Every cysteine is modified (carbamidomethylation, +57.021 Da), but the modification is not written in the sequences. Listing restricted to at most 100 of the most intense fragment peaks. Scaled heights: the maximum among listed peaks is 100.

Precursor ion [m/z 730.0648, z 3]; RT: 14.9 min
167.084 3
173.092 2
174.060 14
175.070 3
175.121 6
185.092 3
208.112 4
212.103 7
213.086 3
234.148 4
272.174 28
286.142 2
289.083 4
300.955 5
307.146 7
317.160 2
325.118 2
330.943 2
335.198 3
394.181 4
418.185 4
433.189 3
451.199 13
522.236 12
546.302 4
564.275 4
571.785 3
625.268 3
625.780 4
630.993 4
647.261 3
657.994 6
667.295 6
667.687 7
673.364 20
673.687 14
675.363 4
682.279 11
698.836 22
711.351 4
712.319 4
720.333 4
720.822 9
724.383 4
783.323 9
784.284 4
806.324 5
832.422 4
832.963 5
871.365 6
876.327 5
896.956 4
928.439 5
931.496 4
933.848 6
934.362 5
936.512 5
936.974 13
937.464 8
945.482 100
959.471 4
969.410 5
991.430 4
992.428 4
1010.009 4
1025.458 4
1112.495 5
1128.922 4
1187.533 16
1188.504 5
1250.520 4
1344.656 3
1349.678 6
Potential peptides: {"GIKPESVQPHRPTTNPNTSK": 0.80, "none of these": 0.20}
Labelled peaks: 945.482: y17++; 936.974: y17-NH3++; 1349.678: y12+; 936.512: b9+; 959.471: y9+; 896.956: y16++; 234.148: y2+; 832.422: y15++; 675.363: y12++; 724.383: p-NH3+++; 335.198: y3+

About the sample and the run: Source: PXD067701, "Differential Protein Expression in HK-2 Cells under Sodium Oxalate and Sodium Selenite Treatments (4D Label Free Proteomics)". The sample analysed here came from Homo sapiens. Sample details: strain: HK-2; material: cells. Proteolytic enzyme: trypsin. These are HCD spectra acquired on Q Exactive.